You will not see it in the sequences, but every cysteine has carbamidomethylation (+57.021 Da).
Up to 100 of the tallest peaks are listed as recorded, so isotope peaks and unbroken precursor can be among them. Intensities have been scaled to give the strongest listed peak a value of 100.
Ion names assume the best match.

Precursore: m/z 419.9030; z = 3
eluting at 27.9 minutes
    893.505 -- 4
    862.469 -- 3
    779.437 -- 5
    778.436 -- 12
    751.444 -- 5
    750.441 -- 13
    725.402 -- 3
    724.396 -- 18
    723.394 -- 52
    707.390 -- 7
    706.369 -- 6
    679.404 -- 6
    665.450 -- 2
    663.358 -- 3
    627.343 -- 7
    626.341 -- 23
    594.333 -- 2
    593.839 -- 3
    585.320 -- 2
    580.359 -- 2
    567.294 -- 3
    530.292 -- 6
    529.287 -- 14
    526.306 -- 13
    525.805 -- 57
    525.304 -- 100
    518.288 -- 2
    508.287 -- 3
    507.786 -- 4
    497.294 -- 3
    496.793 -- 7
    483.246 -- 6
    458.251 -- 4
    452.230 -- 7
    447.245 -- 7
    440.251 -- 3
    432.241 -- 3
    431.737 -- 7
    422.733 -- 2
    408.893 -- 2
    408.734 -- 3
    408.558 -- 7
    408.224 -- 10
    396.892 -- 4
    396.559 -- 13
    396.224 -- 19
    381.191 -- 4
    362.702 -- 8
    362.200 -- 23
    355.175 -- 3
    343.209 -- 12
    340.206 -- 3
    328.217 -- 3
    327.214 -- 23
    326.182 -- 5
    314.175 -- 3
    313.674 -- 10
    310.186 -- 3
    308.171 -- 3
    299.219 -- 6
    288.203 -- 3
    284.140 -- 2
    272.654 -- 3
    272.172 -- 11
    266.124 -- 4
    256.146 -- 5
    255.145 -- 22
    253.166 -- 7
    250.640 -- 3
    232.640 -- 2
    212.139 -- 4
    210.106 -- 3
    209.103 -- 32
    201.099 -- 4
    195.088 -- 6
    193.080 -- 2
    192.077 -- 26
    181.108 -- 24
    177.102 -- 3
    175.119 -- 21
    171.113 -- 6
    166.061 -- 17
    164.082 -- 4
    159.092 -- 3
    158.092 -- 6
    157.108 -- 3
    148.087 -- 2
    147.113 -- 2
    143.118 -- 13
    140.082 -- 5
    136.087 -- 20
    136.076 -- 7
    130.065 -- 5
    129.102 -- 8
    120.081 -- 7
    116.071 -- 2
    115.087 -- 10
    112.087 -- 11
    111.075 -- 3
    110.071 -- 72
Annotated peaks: 175.119 (y(1)+), 272.172 (y(2)+), 343.209 (y(3)+), 529.287 (y(4)+), 626.341 (y(5)+), 313.674 (y(5)++), 723.394 (y(6)+), 362.200 (y(6)++), 440.251 (y(7)++), 496.793 (y(8)++), 525.304 (y(9)++), 593.839 (y(10)++), 396.224 (y(10)+++), 209.103 (b(2)+), 266.124 (b(3)+), 458.251 (b(8)++), 157.108 (y(1)-H2O+), 158.092 (y(1)-NH3+), 255.145 (y(2)-NH3+), 326.182 (y(3)-NH3+), 706.369 (y(6)-NH3+), 862.469 (y(7)-NH3+), 431.737 (y(7)-NH3++), 585.320 (y(10)-NH3++), 518.288 (b(5)-NH3+), 308.171 (b(6)-NH3++), 181.108 (a(2)+), 143.118 (int. GL-CO), 171.113 (int. GL), 195.088 (int. HG), 256.146 (int. PW-CO), 284.140 (int. PW), 327.214 (int. GLR), 355.175 (int. PWA), 381.191 (int. PPW), 452.230 (int. PPWA), 110.071 (Imm-H), 112.087 (Imm-R-NH3), 159.092 (Imm-W), 111.075 (Imm-H isotope), 210.106 (b(2)+ isotope), 314.175 (y(5)++ isotope), 328.217 (int. GLR isotope), 362.702 (y(6)++ isotope), 396.559 (y(10)+++ isotope), 396.892 (y(10)+++ 2nd isotope), 432.241 (y(7)-NH3++ isotope), 497.294 (y(8)++ isotope), 525.805 (y(9)++ isotope), 526.306 (y(9)++ 2nd isotope), 530.292 (y(4)+ isotope), 627.343 (y(5)+ isotope), 724.396 (y(6)+ isotope), 725.402 (y(6)+ 2nd isotope)
Candidates:
1. AHGLRPPWAPR: confident, 99%
PTMs: none
Monoisotopic mass: 1256.6891 Da
Explained intensity: 73%
Cleavages seen: 10 of 10
Order not fixed by the main ion series: none

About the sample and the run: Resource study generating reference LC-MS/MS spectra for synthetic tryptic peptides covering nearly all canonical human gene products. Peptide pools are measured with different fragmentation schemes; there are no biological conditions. Sample conditions: run type: standard. MS2 fragmentation method: HCD. Sample: chemically synthesised peptides.